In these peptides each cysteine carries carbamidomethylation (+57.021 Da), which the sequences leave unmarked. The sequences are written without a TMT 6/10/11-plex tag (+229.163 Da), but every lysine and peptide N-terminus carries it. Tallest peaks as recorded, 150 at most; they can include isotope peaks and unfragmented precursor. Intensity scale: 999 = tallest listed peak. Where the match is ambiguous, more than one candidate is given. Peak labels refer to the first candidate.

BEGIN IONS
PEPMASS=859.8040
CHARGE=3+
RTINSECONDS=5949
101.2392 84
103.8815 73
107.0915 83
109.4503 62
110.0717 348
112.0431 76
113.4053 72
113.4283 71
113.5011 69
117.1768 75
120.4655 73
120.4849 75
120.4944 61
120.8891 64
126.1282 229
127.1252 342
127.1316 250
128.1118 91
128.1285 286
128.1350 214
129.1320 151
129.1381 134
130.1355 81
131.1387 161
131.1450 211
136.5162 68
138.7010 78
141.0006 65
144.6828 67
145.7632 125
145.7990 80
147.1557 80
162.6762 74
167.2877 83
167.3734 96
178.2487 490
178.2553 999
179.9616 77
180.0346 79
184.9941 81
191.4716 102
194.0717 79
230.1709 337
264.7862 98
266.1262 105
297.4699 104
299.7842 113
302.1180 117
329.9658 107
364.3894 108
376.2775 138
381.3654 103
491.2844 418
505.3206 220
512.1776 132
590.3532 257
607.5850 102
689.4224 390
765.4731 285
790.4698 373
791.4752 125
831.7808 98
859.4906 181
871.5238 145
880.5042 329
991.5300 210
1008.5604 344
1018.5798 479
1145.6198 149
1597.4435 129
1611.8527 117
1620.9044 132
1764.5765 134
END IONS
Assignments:
110.0717 → imm. H
126.1282 → reporter
127.1252 → reporter
127.1316 → reporter
128.1285 → reporter
128.1350 → reporter
129.1320 → reporter
129.1381 → reporter
130.1355 → reporter
131.1387 → reporter
131.1450 → reporter
230.1709 → cleaved tag
266.1262 → int. HQ
302.1180 → int. P(+15.99)GM
376.2775 → y1
491.2844 → b2
505.3206 → y2
590.3532 → b3
689.4224 → b4
765.4731 → y4
790.4698 → b5
791.4752 → b5 isotope
871.5238 → b6-H2O
880.5042 → y5
991.5300 → y6-NH3
1008.5604 → y6
1018.5798 → b7
1145.6198 → y7
Best candidate: NFVVTVEP(+15.99)GMLHQDFIQ(+0.98)K
How sure: 70%
Competing matches: NFVVTVEPGM(+15.99)LHQDFIQ(+0.98)K (confidence 30%)
Positional isomers that this scan does not fully resolve.
Protein match: FAD linked oxidase domain protein (Dhaf_4383, B8FVI6); Location: 93-110; Organism: Desulfitobacterium hafniense; Measured neutral mass: 2576.390 Da

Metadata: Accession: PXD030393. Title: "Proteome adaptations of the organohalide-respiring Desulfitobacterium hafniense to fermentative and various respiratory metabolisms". Sample source (organism): Desulfitobacterium hafniense DCB-2. Experimental condition: strain: DCB-2; material: cells; extract: OFF-Gel peptide fraction; fraction: 03. Proteins were digested with trypsin. Setup: Orbitrap Fusion Lumos, HCD.